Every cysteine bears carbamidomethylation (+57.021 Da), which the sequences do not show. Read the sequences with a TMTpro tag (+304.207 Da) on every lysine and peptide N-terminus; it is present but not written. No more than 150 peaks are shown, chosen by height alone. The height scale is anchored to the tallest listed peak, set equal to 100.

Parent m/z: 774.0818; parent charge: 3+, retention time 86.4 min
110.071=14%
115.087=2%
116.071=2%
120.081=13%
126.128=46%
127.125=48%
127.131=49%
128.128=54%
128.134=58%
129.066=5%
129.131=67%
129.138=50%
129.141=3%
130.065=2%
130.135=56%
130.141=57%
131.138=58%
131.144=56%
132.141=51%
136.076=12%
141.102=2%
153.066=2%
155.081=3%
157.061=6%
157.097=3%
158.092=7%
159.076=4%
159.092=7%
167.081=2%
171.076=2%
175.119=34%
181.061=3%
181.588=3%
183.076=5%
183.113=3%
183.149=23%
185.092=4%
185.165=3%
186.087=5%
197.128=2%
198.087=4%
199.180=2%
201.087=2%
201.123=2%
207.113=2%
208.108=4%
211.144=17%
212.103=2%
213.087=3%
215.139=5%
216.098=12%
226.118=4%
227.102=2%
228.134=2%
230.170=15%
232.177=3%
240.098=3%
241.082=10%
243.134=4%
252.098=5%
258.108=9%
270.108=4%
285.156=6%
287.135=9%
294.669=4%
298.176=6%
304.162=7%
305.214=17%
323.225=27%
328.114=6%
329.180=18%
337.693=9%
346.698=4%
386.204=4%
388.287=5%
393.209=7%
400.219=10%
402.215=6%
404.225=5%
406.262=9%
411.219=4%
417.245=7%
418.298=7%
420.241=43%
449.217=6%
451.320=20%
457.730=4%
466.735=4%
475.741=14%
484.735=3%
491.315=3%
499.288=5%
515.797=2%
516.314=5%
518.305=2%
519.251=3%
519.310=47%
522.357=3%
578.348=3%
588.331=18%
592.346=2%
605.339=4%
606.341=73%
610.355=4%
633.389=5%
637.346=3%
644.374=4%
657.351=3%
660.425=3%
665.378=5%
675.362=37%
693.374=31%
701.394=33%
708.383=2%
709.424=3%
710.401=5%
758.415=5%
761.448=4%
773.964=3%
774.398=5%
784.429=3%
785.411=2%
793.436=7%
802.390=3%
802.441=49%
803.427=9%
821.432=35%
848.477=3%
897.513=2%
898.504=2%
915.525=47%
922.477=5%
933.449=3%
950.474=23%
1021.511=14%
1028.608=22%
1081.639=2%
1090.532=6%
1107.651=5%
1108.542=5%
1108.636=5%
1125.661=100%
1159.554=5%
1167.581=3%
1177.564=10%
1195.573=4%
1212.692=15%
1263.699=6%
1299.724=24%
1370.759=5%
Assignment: DVSSQEASSPLLTGQVLER
Estimated confidence: 99%
Modifications: only the fixed ones
Chemical formula: C92[13C]7H167N25[15N]2O36
Intensity explained: 81%
Protein match: Conserved oligomeric Golgi complex subunit 2 (Cog2, Q921L5)
Protein's organism: Mus musculus
Observed mass: 2319.224 Da
Stretches of unproven order: none
Peak identities:
* 126.128 = reporter ion
* 127.125 = reporter ion
* 127.131 = reporter ion
* 128.128 = reporter ion
* 128.134 = reporter ion
* 129.131 = reporter ion
* 129.138 = reporter ion
* 129.141 = reporter ion
* 130.135 = reporter ion
* 130.141 = reporter ion
* 131.138 = reporter ion
* 131.144 = reporter ion
* 132.141 = reporter ion
* 157.097 = SP-CO internal
* 158.092 = y1-NH3
* 159.076 = AS internal
* 167.081 = SP-H2O internal
* 175.119 = y1
* 183.076 = EA-H2O internal
* 183.149 = PL-CO internal
* 185.092 = SP internal
* 186.087 = GQ internal
* 197.128 = LT-H2O internal
* 198.087 = SQ-H2O internal
* 201.087 = EA internal
* 211.144 = PL internal
* 215.139 = LT internal
* 216.098 = SQ internal
* 228.134 = QV internal
* 240.098 = QE-H2O internal
* 243.134 = LE internal
* 258.108 = QE internal
* 285.156 = GQV internal
* 287.135 = y2-NH3
* 298.176 = SPL internal
* 304.162 = y2
* 305.214 = intact tag
* 386.204 = TGQV internal
* 393.209 = y7-NH3++
* 400.219 = y3-NH3
* 417.245 = y3
* 420.241 = b1
* 491.315 = a2
* 499.288 = y4-NH3
* 516.314 = y4
* 519.310 = b2
* 578.348 = a3
* 588.331 = b3-H2O
* 606.341 = b3
* 610.355 = PLLTGQ internal
* 644.374 = y5
* 665.378 = a4
* 675.362 = b4-H2O
* 693.374 = b4
* 701.394 = y6
* 784.429 = y7-H2O
* 785.411 = y7-NH3
* 793.436 = a5
* 802.441 = y7
* 803.427 = b5-H2O
* 821.432 = b5
* 897.513 = y8-H2O
* 898.504 = y8-NH3
* 915.525 = y8
* 922.477 = a6
* 933.449 = b6-NH3
* 950.474 = b6
* 1021.511 = b7
* 1028.608 = y9
* 1090.532 = b8-H2O
* 1107.651 = y10-H2O
* 1108.542 = b8
* 1108.636 = y10-NH3
* 1125.661 = y10
* 1167.581 = a9
* 1177.564 = b9-H2O
* 1195.573 = b9
* 1212.692 = y11
* 1299.724 = y12
* 1370.759 = y13

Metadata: The sample analysed here came from Mus musculus. The protein sample was treated with trypsin for digestion. The mass spectrometer used for acquisition was Orbitrap Fusion Lumos.